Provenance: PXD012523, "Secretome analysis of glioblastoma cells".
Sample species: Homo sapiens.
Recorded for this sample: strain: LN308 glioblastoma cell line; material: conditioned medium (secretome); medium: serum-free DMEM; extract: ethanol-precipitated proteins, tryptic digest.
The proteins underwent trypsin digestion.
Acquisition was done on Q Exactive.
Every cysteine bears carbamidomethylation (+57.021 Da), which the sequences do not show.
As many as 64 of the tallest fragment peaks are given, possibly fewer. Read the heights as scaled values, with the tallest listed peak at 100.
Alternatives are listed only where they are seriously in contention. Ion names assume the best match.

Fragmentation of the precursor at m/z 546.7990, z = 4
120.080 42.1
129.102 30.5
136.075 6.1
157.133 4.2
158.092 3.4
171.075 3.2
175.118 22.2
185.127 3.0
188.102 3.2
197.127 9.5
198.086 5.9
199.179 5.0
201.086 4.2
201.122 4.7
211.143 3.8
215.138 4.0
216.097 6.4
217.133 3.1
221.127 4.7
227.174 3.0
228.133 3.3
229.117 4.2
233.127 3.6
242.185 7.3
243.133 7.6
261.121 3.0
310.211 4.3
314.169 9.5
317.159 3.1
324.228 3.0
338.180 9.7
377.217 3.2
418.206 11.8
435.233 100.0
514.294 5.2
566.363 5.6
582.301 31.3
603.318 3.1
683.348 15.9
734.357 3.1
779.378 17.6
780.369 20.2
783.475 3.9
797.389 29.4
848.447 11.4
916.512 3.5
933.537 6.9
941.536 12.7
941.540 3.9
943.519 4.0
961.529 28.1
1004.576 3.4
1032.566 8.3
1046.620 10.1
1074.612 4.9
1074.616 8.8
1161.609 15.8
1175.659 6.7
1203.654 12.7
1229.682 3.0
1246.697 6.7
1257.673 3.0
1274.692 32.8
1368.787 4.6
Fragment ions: y1 +R 175.12 | y2 +Y 338.18 | y3 +P 435.23 | y4 +F 582.30 | y5 +T 683.35 | y6 +N 797.39 | y15^3+ 603.32 | b3 +KFT 377.22 | b7 848.45 | b8 +I 961.53 | b9 +I 1074.62 | b10 +E 1203.65 | b11 +A 1274.69 | y1-NH3 158.09 | y3-NH3 418.21 | y6-H2O 779.38 | y6-NH3 780.37 | b8-H2O 943.52 | b11-NH3 1257.67 | a8 933.54 | a9 1046.62 | a10 1175.66 | a11 1246.70 | int. AI-CO 157.13 | int. AI 185.13 | int. NT-CO 188.10 | int. NT-H2O 198.09 | int. II-CO 199.18 | int. EA 201.09 | int. VE-CO 201.12 | int. IE-CO 215.14 | int. NT 216.10 | int. II 227.17 | int. IN 228.13 | int. VE 229.12 | int. PY-CO 233.13 | int. IE 243.13 | int. PY 261.12 | int. IEA 314.17 | imm F 120.08 | imm Y 136.08
Leading candidate: KFTKVEDIIEAINTFPYR 0.99
PTMs: none
Theoretical neutral mass: 2183.1627 Da
Mass error: +1.9 ppm
Matched intensity: 78%
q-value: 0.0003
From protein: Collagen alpha-1(XII) chain (COL12A1, Q99715)
Residues: 496-513
Species: Homo sapiens
Measured neutral mass: 2183.167 Da